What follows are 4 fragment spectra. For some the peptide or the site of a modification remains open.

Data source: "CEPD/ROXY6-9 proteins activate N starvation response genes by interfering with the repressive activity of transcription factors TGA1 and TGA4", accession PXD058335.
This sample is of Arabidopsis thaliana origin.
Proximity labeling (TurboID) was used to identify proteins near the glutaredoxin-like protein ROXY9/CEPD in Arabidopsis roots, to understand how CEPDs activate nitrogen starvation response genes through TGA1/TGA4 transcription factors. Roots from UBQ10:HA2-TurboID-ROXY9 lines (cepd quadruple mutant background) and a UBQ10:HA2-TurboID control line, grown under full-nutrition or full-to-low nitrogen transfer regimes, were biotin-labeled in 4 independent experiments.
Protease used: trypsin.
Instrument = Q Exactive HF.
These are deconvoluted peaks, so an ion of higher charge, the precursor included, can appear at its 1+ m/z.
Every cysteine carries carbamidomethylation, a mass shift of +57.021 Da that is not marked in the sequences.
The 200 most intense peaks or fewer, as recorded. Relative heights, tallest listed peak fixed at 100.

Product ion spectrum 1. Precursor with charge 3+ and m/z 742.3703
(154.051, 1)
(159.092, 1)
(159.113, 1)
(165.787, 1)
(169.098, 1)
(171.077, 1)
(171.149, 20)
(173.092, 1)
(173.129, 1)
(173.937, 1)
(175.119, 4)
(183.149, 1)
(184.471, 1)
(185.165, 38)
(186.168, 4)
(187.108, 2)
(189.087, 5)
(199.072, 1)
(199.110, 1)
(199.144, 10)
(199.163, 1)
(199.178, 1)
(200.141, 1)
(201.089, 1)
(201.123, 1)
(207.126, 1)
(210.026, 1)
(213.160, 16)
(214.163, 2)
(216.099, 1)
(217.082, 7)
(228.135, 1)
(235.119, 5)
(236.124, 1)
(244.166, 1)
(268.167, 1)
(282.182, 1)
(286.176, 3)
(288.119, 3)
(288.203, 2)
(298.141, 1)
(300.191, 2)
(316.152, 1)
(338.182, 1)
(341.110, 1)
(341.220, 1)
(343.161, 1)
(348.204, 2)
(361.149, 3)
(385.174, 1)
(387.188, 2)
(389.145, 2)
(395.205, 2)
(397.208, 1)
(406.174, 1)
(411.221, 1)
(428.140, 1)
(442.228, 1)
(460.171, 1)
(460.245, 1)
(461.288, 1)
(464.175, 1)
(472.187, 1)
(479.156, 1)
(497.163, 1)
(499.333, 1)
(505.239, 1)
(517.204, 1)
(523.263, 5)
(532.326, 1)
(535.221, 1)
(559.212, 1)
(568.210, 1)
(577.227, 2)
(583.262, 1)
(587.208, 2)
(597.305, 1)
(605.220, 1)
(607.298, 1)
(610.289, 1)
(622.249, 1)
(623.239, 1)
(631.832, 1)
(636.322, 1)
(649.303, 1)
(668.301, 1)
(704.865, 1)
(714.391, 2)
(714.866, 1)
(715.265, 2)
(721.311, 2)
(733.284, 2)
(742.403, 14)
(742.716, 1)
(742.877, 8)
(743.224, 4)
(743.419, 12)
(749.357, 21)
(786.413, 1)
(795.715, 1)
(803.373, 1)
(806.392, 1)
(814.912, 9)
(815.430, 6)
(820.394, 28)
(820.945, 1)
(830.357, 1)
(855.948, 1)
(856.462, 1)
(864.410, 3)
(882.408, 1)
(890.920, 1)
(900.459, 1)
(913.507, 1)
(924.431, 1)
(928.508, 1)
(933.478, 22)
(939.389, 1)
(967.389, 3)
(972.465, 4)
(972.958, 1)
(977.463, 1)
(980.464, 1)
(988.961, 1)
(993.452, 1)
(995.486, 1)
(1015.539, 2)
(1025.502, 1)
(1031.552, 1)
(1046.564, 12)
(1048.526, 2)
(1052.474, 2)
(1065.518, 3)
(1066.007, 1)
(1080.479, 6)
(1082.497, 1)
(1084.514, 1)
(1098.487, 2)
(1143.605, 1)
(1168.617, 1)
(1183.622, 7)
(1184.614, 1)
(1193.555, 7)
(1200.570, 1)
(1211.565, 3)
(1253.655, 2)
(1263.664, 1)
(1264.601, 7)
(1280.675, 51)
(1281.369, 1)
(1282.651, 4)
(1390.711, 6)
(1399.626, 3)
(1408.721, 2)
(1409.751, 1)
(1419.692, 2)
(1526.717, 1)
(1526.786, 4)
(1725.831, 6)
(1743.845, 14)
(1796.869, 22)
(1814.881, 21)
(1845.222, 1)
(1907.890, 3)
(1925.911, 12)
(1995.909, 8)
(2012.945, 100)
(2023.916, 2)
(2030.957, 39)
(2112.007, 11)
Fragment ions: y1 +R = 175.12, y2 +Y = 338.18, y3 +G = 395.21, y4 +Q = 523.26, y6 +PE = 749.36, y7 +A = 820.39, y8 +I = 933.48, y9 +L = 1046.56, y10 +H = 1183.62, y11 +P = 1280.68, y12 +Q = 1408.72, y12^2 = 704.87, y14^2 +GY = 814.91, y15 +D[-18.0106] = 1725.83, y16 +A = 1796.87, y17 +E = 1925.91, y18 +S = 2012.95, y19 +V = 2112.01, b2 +IV = 213.16, b3 +S = 300.19, y7-17 = 803.37, y11-18^2 = 631.83, y12-18 = 1390.71, y14-17^2 = 806.39, y17-18 = 1907.89, y18-17 = 1995.91, b3-18 = 282.18, b4-18 = 411.22, a2 = 185.17, internal-VS-28 = 159.11, internal-AP = 169.10, internal-EA-28 = 173.09, internal-VS = 187.11, internal-SE-28 = 189.09, internal-SE-18 = 199.07, internal-EA = 201.09, internal-PH-28 = 207.13, internal-SE = 217.08, internal-PH = 235.12, internal-SEA = 288.12, internal-APE = 298.14, internal-VSE = 316.15, internal-PHL = 348.20, internal-VSEA = 387.19, internal-AD[-18.0106]GY = 389.15, internal-PHLI = 461.29, internal-PHLIA = 532.33, a2 13C = 186.17, b2 13C = 214.16, internal-PH 13C = 236.12
Matches: {"IVSEAD[-18.0106]GYQPHLIAPEQGYR": 0.75, "IVSE[-18.0106]ADGYQPHLIAPEQGYR": 0.10}
Too few site-determining ions to place the modification firmly.

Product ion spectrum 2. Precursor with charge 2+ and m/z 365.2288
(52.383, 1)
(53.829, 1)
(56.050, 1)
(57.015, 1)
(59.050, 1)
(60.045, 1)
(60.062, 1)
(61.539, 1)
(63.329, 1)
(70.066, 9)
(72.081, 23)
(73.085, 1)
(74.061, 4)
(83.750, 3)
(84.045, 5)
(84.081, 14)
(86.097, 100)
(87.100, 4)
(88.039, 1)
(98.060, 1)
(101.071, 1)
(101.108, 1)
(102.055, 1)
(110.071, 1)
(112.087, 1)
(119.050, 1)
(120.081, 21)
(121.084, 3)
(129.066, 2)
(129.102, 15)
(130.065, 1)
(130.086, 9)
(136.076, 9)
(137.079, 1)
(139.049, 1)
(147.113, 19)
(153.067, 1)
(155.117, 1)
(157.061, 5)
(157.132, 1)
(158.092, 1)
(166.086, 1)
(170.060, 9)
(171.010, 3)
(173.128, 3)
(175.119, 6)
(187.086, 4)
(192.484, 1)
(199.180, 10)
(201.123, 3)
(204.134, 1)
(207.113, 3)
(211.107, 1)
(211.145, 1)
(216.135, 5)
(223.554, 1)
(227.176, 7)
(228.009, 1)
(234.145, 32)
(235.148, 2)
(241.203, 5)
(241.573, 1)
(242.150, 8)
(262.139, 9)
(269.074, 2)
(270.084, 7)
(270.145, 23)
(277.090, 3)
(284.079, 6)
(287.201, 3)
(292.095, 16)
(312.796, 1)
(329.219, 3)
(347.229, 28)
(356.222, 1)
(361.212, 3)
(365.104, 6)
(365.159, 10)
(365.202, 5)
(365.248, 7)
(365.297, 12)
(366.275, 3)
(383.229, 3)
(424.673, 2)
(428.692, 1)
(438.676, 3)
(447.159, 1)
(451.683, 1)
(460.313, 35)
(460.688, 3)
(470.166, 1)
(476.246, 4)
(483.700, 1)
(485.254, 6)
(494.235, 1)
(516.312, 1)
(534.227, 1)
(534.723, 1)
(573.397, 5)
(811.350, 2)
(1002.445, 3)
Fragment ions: y1 +K = 147.11, y2 +S = 234.15, y3 +L = 347.23, y4 +L = 460.31, y5 +L = 573.40, y5^2 = 287.20, b2 +[+27.9949]-GA = 157.06, b3 +L = 270.15, b4 +L = 383.23, y1-18 = 129.10, y1-17 = 130.09, y2-18 = 216.14, y3-18 = 329.22, b2-18 = 139.05, a2 = 129.07, a3 = 242.15, p-18^2 = 356.22, internal-LS-28 = 173.13, internal-LL-28 = 199.18, internal-LS = 201.12, internal-LL = 227.18, imm. S = 60.05, imm. K-17 = 84.08, imm. L/I = 86.10, imm. K = 101.11, imm. L/I 13C = 87.10, y2 13C = 235.15
Matches: {"[+27.9949]-GALLLSK": 0.85}
Calculated mass: 728.4432 Da
Intensity explained: 57%
Bonds covered: 5 of 6

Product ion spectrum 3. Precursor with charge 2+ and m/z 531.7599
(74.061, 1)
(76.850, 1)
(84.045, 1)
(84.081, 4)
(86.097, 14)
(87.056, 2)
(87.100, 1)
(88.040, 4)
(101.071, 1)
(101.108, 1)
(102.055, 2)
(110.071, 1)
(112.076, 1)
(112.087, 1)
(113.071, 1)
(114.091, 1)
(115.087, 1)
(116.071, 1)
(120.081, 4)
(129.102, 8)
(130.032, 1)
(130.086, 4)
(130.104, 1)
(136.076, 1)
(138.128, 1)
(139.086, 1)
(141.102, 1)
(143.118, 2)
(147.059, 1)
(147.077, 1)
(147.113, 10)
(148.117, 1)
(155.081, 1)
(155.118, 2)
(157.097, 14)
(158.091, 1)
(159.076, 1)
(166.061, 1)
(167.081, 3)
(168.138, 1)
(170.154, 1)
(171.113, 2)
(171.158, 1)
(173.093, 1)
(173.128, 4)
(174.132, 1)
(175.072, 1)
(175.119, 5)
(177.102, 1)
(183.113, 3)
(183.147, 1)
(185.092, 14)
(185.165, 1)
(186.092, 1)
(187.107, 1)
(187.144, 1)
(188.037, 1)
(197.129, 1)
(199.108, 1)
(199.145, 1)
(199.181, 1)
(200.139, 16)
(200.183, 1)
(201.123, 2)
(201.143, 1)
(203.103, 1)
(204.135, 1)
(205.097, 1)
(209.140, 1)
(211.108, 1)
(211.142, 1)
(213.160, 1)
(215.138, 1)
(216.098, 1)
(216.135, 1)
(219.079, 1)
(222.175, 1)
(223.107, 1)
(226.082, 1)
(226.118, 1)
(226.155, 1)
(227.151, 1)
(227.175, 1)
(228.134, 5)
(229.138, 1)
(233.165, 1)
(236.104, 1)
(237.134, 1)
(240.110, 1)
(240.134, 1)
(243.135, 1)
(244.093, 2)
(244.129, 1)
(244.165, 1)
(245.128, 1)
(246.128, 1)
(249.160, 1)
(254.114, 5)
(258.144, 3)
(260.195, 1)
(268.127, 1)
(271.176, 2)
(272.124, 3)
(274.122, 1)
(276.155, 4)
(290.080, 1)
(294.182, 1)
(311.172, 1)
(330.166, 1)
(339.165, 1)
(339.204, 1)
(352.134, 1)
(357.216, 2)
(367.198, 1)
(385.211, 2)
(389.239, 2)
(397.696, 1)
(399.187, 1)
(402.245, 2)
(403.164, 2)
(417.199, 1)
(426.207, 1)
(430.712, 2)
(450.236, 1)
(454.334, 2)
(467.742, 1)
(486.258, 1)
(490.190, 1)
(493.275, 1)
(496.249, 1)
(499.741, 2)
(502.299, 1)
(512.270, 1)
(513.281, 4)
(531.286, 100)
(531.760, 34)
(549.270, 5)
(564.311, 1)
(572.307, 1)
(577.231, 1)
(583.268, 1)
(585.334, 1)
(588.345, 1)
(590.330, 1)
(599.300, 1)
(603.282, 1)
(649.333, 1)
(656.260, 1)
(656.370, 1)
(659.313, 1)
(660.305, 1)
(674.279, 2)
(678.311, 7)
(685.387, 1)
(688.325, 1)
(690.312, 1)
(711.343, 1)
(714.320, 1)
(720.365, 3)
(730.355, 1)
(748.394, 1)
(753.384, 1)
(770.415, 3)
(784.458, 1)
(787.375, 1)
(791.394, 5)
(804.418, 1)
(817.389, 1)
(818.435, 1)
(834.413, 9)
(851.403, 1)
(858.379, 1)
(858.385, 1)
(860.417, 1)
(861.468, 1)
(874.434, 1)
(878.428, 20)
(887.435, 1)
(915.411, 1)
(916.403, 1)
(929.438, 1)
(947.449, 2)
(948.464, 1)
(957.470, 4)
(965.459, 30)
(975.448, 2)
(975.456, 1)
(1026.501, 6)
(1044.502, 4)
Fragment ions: y1 +K = 147.11, y2 +E = 276.16, y3 +I = 389.24, y4 +C = 549.27, y5 +E = 678.31, y6 +L = 791.39, y7 +S = 878.43, y8 +S = 965.46, b2 +PS = 185.09, b3 +S = 272.12, b4 +L = 385.21, b6 +EC = 674.28, b8 +IE = 916.40, y1-18 = 129.10, y1-17 = 130.09, y2-18 = 258.14, y5-18 = 660.31, y7-18 = 860.42, y7-18^2 = 430.71, y8-18 = 947.45, b2-18 = 167.08, b3-18 = 254.11, b4-18 = 367.20, a2 = 157.10, a3 = 244.13, p^2 = 531.76, internal-SS-28 = 147.08, internal-SL-28 = 173.13, internal-SS = 175.07, internal-SL-18 = 183.11, internal-SL = 201.12, internal-LE-28 = 215.14, internal-LE = 243.14, internal-CI-28 = 246.13, internal-CI = 274.12, internal-EC = 290.08, internal-SLE = 330.17, internal-LEC = 403.16, internal-SSLE = 417.20, imm. E-18 = 84.05, imm. K-17 = 84.08, imm. L/I = 86.10, imm. K = 101.11, imm. E = 102.06, imm. L/I 13C = 87.10, y1-18 13C = 130.10, y1 13C = 148.12, internal-SL-28 13C = 174.13
Matches: {"PSSLECIEK": 0.99}
Calculated mass: 1061.5063 Da
Intensity explained: 46%
Bonds covered: 8 of 8

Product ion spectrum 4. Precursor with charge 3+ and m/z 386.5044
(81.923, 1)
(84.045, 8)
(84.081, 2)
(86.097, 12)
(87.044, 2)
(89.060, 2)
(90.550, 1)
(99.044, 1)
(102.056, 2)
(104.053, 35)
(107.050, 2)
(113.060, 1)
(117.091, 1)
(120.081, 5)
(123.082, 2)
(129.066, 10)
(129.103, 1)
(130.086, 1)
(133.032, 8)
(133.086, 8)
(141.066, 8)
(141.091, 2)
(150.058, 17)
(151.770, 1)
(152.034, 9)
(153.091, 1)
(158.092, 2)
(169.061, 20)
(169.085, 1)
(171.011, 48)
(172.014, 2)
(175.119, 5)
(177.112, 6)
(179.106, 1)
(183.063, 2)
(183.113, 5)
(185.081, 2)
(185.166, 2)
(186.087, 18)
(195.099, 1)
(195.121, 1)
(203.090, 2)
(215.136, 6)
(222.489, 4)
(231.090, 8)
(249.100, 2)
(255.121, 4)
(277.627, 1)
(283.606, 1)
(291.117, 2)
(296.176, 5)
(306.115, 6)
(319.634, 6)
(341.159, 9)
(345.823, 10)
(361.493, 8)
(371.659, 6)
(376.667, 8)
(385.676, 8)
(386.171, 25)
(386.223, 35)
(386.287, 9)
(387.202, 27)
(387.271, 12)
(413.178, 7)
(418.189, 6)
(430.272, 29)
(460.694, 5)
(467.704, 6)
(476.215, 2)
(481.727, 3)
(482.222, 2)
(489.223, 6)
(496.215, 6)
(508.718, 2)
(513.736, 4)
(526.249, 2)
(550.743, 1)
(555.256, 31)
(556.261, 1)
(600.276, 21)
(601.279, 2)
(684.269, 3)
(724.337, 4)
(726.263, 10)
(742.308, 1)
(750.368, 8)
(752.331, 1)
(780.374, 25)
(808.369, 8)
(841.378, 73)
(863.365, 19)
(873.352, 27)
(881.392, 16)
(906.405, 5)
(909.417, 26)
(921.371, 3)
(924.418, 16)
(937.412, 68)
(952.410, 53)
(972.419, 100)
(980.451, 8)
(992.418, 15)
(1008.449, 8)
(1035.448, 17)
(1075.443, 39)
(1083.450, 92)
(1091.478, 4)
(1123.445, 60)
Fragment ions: no assignments
Matches: no peptide assigned